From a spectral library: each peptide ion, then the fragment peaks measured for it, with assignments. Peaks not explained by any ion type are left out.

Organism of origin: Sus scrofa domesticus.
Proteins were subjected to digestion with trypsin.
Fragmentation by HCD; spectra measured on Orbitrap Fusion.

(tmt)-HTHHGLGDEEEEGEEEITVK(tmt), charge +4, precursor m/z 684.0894
102.0549: 0.23 imm. E
110.0713: 0.10 imm. H
187.0711: 0.13 int(EG)
230.1698: 0.48 whole tag
241.0815: 0.22 int(EE-H2O)
259.0921: 0.17 int(EE)
367.2283: 0.08 b(1)
376.2751: 0.97 y(1)
400.2113: 0.10 b(5)++
456.7531: 0.12 b(6)++
468.2760: 0.08 b(2)
475.3433: 0.70 y(2)
485.2632: 0.09 b(7)++
542.7768: 0.30 b(8)++
576.3906: 1.00 y(3)
605.3339: 0.22 b(3)
607.2971: 0.19 b(9)++
662.8129: 0.08 b(10)-H2O++
671.8183: 0.36 b(10)++
689.4739: 0.24 y(4)
714.3975: 0.08 a(4)
727.3342: 0.07 b(11)-H2O++
736.3394: 0.40 b(11)++
742.3918: 0.18 b(4)
799.4136: 0.06 b(5)
800.8594: 0.33 b(12)++
818.5150: 0.08 y(5)
829.3702: 0.31 b(13)++
884.8854: 0.06 b(14)-H2O++
893.8911: 0.26 b(14)++
912.4960: 0.08 b(6)
958.4130: 0.19 b(15)++
1022.9323: 0.08 b(16)++
1023.4351: 0.13 b(16)++ isotope
Probability correct: 99%

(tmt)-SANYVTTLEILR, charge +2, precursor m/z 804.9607
136.0753: 0.50 imm. Y
158.0918: 0.17 y(1)-NH3
175.1185: 0.54 y(1)
230.1695: 1.00 whole tag
271.1765: 0.12 y(2)-NH3
288.2026: 0.10 y(2)
289.2069: 0.13 a(1)
317.2019: 0.26 b(1)
360.2429: 0.09 a(2)
388.2375: 0.15 b(2)
401.2863: 0.21 y(3)
502.2809: 0.30 b(3)
637.3484: 0.19 a(4)
665.3445: 0.32 b(4)
764.4119: 0.22 b(5)
795.9506: 0.15 p-H2O++
796.4500: 0.24 p-NH3++
845.5056: 0.13 y(7)
865.4614: 0.09 b(6)
944.5714: 0.19 y(8)
966.5077: 0.23 b(7)
1208.6327: 0.19 b(9)
1292.7203: 0.08 y(11)
Probability correct: 99%